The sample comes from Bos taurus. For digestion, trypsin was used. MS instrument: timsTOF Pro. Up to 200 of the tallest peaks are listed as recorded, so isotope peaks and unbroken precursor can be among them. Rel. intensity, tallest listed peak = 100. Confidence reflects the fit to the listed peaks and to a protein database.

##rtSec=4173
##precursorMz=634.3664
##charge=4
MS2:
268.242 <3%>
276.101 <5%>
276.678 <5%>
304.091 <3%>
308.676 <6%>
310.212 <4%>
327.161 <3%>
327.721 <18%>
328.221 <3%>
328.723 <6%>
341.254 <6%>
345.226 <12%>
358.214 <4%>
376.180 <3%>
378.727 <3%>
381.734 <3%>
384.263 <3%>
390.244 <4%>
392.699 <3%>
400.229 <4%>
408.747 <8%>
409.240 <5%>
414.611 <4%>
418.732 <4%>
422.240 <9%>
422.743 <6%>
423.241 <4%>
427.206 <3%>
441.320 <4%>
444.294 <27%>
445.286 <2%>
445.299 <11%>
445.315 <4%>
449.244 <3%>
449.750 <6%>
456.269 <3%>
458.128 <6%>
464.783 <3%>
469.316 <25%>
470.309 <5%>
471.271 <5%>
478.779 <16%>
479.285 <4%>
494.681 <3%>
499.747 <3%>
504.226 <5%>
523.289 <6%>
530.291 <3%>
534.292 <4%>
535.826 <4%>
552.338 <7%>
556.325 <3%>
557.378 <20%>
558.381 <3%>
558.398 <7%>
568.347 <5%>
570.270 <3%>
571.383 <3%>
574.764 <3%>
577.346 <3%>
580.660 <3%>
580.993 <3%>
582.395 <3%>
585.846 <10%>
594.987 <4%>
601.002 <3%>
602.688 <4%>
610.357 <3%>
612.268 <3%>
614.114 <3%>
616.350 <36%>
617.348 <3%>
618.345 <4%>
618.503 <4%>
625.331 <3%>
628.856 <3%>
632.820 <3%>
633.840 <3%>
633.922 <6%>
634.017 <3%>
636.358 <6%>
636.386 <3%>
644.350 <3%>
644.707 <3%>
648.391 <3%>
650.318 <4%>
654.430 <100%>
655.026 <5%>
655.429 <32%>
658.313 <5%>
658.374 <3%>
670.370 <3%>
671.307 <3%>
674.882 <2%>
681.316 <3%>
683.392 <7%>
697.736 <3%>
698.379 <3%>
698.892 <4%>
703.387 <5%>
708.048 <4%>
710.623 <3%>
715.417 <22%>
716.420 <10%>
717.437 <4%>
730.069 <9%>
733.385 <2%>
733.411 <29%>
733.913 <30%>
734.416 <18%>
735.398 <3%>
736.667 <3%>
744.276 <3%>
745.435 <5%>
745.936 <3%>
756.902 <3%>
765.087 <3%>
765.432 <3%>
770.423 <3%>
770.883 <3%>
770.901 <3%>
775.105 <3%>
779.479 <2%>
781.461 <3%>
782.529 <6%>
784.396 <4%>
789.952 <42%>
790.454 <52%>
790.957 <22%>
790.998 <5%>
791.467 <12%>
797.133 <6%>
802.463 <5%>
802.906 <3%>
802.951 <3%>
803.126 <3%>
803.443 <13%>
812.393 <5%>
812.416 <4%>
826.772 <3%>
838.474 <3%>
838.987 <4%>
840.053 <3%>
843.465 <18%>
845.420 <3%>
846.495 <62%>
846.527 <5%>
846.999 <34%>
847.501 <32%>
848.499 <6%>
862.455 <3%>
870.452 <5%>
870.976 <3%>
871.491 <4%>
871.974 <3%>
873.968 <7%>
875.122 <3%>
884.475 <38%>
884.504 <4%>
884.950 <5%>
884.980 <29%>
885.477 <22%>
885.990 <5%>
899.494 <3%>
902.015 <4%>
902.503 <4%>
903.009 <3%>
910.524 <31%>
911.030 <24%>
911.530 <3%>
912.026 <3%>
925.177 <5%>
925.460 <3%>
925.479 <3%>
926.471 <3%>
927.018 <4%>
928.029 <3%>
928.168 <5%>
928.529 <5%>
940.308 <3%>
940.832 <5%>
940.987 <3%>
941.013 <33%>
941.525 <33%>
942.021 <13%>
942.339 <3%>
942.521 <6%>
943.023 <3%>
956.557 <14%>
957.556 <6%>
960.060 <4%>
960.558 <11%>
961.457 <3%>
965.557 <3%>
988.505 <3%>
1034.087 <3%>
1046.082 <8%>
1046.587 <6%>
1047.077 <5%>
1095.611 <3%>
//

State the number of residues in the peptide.
The peptide has 22 residues.

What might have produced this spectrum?
KIVGAM[Oxidation]VQIITYRDYLPLVLGR
Confidence: firm

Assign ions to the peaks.
345.226 y3 +LGR; 444.294 y4 +V; 557.378 y5 +L; 654.430 y6 +P; 327.721 y6 2+; 384.263 y7 2+ +L; 733.411 y12 2+; 789.952 y13 2+ +I; 846.495 y14 2+ +I; 910.524 y15 2+ +Q; 960.060 y16 2+ +V; 765.087 y20 3+; 341.254 b3 +KIV; 469.316 b5 +GA; 616.350 b6 +M[Oxidation]; 308.676 b6 2+; 715.417 b7 +V; 358.214 b7 2+; 843.465 b8 +Q; 422.240 b8 2+; 956.557 b9 +I; 478.779 b9 2+; 585.846 b11 2+ +IT; 745.435 b13 2+ +YR; 802.951 b14 2+ +D; 884.475 b15 2+ +Y; 941.013 b16 2+ +L; 1046.082 b18 2+ +PL; 697.736 b18 3+; 1095.611 b19 2+ +V; 902.015 y15-NH3 2+; 698.379 b7-NH3; 779.479 b8-CH4SO; 577.346 b11-NH3 2+; 658.374 b12-H2O 2+; 441.320 a5; 276.101 int(GAM[Oxidation]); 310.212 int(PLV); 328.221 int(IIT); 422.743 b8 2+ 13C; 423.241 b8 2+ 13C2; 445.299 y4 13C; 479.285 b9 2+ 13C; 558.381 y5 13C; 617.348 b6 13C; 655.429 y6 13C; 716.420 b7 13C; 733.913 y12 2+ 13C; 734.416 y12 2+ 13C2; 745.936 b13 2+ 13C; 790.454 y13 2+ 13C; 790.957 y13 2+ 13C2; 846.999 y14 2+ 13C; 847.501 y14 2+ 13C2; 884.980 b15 2+ 13C; 885.477 b15 2+ 13C2; 911.030 y15 2+ 13C; 911.530 y15 2+ 13C2; 912.026 y15 2+ 13C3; 957.556 b9 13C; 1046.587 b18 2+ 13C

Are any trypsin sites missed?
The sequence shows 2: after K1 and R13.

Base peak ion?
m/z 654.430 is due to y6, that is, the last 6 residues (PLVLGR), charge 1+.